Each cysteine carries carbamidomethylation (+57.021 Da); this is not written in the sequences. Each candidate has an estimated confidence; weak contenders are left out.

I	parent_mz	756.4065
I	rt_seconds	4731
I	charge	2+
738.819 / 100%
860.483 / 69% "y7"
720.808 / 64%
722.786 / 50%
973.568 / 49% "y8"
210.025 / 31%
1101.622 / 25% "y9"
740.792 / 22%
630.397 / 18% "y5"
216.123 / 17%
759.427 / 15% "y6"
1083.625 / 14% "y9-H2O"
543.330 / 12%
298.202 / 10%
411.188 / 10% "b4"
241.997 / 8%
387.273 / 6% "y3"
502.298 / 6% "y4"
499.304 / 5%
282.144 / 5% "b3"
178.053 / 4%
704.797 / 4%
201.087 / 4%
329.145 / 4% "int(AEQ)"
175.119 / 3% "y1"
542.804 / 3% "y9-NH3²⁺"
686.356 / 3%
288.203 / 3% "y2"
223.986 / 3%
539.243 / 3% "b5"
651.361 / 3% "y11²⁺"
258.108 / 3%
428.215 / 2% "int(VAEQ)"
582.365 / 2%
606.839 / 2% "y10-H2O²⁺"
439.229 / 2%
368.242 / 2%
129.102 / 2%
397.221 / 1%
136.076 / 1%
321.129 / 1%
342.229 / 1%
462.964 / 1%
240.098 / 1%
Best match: (-17.03)-QVAEQLTEKDVIR (confidence 0.99)
Modified residues: cyclisation to pyroglutamate on the N-terminus | Molecular formula: C65H110N18O23 | Mass error: -0.4 ppm | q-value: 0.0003 | Precursor neutral mass: 1510.798 Da | Stretches of unproven order: Q1-V2

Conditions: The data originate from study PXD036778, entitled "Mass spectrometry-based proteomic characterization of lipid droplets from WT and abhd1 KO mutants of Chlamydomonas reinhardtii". The sample is from Chlamydomonas reinhardtii. Lipid droplets were isolated from nitrogen-starved Chlamydomonas reinhardtii wild type and two abhd1 insertional knockout mutants. Label-free proteomics compares the LD protein composition between the mutants and wild type, with three replicates each. Lipid droplets isolated by sucrose gradient flotation from French-press lysed N-starved cells, detergent and salt washed, trypsin digested, nanoLC-MS/MS on Q Exactive HF, label-free. The sample: material: isolated lipid droplets; treatment: nitrogen starvation; genotype: abhd1-1 knockout. Protease for the digest: trypsin. Analysis was carried out on Q Exactive HF.